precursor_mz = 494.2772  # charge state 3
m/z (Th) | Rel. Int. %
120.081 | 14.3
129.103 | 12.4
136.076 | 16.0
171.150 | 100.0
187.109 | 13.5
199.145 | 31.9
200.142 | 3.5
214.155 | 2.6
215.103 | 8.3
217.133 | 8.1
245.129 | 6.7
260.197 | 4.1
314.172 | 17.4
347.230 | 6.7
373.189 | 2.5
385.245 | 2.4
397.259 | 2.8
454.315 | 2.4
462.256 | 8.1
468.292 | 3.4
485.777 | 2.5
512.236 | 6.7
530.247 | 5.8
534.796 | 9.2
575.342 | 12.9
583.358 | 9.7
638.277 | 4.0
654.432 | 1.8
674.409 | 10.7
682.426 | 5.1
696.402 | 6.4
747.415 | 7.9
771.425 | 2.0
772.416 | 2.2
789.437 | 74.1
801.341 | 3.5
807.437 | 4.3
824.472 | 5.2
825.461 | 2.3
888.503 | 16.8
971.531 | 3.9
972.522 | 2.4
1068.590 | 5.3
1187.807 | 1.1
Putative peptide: VVDVPFQEVAHLK [very strong, 99%]
Molecular formula: C69H109N17O19; Theoretical neutral mass: 1479.8086 Da; Intensity explained: 55%; Taxon: Plasmodium falciparum; Neutral mass: 1479.810 Da; Order not fixed by the main ion series: E8-V9, L12-K13
Ions assigned: a2+ 171.150, b2+ 199.145, b3+ 314.172, imm. F 120.081, int. VD-CO 187.109, y1-H2O+ 129.103, y9++ 534.796, int. VD 215.103, int. PF-CO 217.133, int. PF 245.129, y6+ 696.402, y9+ 1068.590, y7+ 824.472, y7-NH3+ 807.437, y2+ 260.197, y8+ 971.531, y4+ 468.292, y3+ 397.259, int. PFQ 373.189

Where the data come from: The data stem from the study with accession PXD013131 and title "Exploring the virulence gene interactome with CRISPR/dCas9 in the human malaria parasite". Derived from Plasmodium falciparum 3D7. Experimental condition: strain: 3D7. Digestion enzyme: trypsin. The mass spectrometer used was Q Exactive HF-X, with HCD as the fragmentation method.